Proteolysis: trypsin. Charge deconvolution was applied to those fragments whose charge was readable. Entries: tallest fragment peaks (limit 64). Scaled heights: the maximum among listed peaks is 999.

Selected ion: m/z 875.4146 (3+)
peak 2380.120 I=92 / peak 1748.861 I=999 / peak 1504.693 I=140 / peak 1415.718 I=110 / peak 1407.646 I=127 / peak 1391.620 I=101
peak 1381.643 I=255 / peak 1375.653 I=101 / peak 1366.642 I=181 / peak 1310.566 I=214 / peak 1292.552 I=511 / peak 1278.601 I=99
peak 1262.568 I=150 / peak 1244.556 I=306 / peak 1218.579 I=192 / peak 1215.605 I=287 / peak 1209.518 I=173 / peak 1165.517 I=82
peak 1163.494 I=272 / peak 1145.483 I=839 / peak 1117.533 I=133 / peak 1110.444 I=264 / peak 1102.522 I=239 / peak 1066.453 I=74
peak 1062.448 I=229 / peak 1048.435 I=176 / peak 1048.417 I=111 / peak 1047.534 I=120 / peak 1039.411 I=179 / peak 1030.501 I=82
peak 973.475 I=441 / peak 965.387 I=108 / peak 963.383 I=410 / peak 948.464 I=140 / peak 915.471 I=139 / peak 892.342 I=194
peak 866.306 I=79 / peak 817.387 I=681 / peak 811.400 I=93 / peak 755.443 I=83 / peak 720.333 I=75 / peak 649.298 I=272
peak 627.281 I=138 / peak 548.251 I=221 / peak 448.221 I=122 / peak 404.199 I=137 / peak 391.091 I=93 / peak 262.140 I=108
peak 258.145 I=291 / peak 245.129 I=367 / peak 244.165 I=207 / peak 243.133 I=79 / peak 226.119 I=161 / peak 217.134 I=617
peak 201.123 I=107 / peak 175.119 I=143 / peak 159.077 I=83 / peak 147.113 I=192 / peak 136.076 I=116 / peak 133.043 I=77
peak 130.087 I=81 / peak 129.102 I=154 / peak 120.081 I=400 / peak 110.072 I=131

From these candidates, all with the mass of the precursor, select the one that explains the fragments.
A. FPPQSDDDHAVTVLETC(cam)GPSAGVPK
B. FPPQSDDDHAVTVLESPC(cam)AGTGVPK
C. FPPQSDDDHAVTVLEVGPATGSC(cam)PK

It's C: FPPQSDDDHAVTVLEVGPATGSC(cam)PK.

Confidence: 99%
Fragment ions: immonium H at 110.072, immonium F at 120.081, y1-H2O+ at 129.102, y1-NH3+ at 130.087, immonium C(cam) at 133.043, y1+ at 147.113, internal-TG at 159.077, internal-VT at 201.123, a2+ at 217.134, internal-PQ at 226.119, internal-LE at 243.133, y2+ at 244.165, b2+ at 245.129, y3+ at 404.199, y5+ at 548.251, y6+ at 649.298, y7+ at 720.333, y8+ at 817.387, y10+ at 973.475, b9+ at 1039.411, y11+ at 1102.522, b10+ at 1110.444, b11+ at 1209.518, y12+ at 1215.605, b12-H2O+ at 1292.552, b12+ at 1310.566, b13-H2O+ at 1391.620, y14+ at 1415.718, b14-H2O+ at 1504.693, y23+ at 2380.120